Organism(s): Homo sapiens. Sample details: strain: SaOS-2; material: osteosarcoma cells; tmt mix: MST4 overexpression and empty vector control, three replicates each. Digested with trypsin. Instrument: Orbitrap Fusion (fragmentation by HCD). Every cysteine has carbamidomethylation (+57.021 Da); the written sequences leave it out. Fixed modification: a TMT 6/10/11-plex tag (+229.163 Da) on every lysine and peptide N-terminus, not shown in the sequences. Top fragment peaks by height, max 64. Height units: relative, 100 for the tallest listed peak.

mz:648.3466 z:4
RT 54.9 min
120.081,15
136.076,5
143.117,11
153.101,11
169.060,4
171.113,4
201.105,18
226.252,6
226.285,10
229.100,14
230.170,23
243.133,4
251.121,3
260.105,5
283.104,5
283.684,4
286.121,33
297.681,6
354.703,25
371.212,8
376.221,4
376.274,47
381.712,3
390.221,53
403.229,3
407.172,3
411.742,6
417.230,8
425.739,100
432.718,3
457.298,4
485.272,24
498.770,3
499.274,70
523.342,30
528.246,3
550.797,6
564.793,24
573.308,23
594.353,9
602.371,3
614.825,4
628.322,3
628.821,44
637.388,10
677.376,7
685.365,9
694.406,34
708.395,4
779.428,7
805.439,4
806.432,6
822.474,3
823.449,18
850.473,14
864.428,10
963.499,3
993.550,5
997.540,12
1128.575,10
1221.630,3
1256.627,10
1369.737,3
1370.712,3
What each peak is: y1 = 376.274, y2 = 523.342, y3 = 637.388, y4 = 694.406, y5 = 823.449, y7 = 993.550, b2 = 457.298, b3 = 594.353, b3(2+) = 297.681, b4 = 708.395, b4(2+) = 354.703, b5 = 779.428, b5(2+) = 390.221, b6 = 850.473, b6(2+) = 425.739, b7 = 997.540, b7(2+) = 499.274, b8 = 1128.575, b8(2+) = 564.793, b9 = 1256.627, b9(2+) = 628.821, b10 = 1369.737, b10(2+) = 685.365, y4-NH3 = 677.376, y5-H2O = 805.439, y5-NH3 = 806.432, b5-NH3(2+) = 381.712, b6-NH3(2+) = 417.230, a6 = 822.474, int GL-CO = 143.117, int GL = 171.113, int PM-CO = 201.105, int PM = 229.100, int LE = 243.133, int MQ = 260.105, int PMG = 286.121, int FMQ = 407.172, int PMGLE = 528.246, immonium F = 120.081, tag ion = 230.170
Putative peptide: LNHNAAFMQIPMGLEGNFK
Reliability: 0.99
Modified residues: only the fixed ones
Chemical formula: C111[13C]8H186N28[15N]2O30S2
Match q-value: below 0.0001
Source protein: Elongation factor G, mitochondrial (GFM1, Q96RP9)
Location: 194-212
Observed mass: 2589.357 Da
Order taken from the database: L1-N2, P11-M12, G13-L14